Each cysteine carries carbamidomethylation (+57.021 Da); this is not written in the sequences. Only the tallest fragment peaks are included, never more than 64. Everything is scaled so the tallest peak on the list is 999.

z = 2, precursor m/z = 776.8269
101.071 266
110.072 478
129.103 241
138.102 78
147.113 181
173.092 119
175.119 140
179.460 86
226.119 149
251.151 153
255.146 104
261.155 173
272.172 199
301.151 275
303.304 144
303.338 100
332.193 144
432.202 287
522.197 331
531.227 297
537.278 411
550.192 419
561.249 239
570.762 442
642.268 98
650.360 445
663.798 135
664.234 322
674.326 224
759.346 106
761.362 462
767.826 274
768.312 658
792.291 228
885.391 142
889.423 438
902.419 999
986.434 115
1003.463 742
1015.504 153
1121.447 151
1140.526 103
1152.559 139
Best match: (pyro)-QDADHNQSIECPR (99%)
Modified residues: cyclisation to pyroglutamate on the N-terminus | Formula: C61H93N21O25S | Theoretical neutral mass: 1551.6372 Da | Precursor mass error: +1.3 ppm | Matched intensity: 59% | Bond coverage: 10 of 12 | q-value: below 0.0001 | Precursor neutral mass: 1551.639 Da | Order not shown by the fragments: Q1-D2, A3-D4
Peaks accounted for: immonium Q 101.07, immonium H 110.07, y1 175.12, y2-NH3 255.15, y2 272.17, y3 432.20, a5 522.20, b5 550.19, y4 561.25, y9++ 570.76, y11++ 663.80, b6 664.23, y5 674.33, y6 761.36, precursor-H2O++ 767.83, precursor-NH3++ 768.31, b7 792.29, y7 889.42, y8-NH3 986.43, y8 1003.46, b10 1121.45, y9 1140.53

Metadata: Peptides were produced with trypsin as the protease. Fragmentation by HCD.